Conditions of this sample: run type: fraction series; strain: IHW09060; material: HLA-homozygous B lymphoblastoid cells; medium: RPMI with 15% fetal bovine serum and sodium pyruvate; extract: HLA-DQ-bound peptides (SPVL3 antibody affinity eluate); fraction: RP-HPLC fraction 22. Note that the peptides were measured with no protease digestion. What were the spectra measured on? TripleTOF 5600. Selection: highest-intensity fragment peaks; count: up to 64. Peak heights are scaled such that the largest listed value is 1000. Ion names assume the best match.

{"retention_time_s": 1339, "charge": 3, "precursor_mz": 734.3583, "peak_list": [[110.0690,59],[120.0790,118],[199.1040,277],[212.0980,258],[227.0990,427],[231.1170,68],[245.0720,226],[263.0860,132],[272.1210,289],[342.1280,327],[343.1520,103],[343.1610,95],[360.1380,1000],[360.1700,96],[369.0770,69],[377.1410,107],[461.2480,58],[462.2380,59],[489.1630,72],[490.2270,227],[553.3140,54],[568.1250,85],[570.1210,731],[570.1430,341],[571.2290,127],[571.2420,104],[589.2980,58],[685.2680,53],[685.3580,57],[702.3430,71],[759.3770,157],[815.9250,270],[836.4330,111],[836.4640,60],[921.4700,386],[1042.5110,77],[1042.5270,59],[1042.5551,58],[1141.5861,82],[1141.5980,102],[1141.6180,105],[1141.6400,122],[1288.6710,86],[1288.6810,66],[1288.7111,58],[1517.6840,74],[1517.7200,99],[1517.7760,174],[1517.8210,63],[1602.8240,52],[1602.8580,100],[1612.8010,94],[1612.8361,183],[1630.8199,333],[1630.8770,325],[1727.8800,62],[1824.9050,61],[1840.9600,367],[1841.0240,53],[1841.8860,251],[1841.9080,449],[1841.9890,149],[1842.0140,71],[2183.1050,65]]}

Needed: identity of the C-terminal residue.
Aspartate [D].

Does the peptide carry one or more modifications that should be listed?
The answer is no.

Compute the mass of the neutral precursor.
It comes to 2200.053 Da, via (m/z − 1.00728) × 3.

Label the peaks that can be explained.
263.0860 [y2 +ED], 360.1380 [y3 +P], 571.2420 [y5 +PN], 272.1210 [b3 +GDV], 343.1610 [b4 +A], 490.2270 [b5 +F], 589.2980 [b6 +V], 1042.5270 [b10], 1141.5980 [b11 +V], 1288.6710 [b12 +F], 702.3430 [b13++ +D], 1517.7200 [b14 +N], 759.3770 [b14++], 1630.8199 [b15 +L], 815.9250 [b15++], 1727.8800 [b16 +P], 1841.9080 [b17 +N], 921.4700 [b17++], 245.0720 [y2-H2O], 342.1280 [y3-H2O], 1841.8860 [y16-NH3], 836.4330 [b8-H2O], 462.2380 [b9-H2O++], 1824.9050 [b17-NH3], 1602.8240 [a15], 199.1040 [PE-CO internal], 227.0990 [PE internal], 377.1410 [FDN internal], 110.0690 [Imm-H], 120.0790 [Imm-F]

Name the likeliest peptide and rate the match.
#1 GDVAFVKHSTVFDNLPNPED (secure)

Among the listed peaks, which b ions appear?
b3, b4, b5, b6, b10, b11, b12, b13, b14, b15, b16 and b17.

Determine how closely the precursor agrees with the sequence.
From the calculated m/z, 734.3552, an error of +4.3 ppm follows.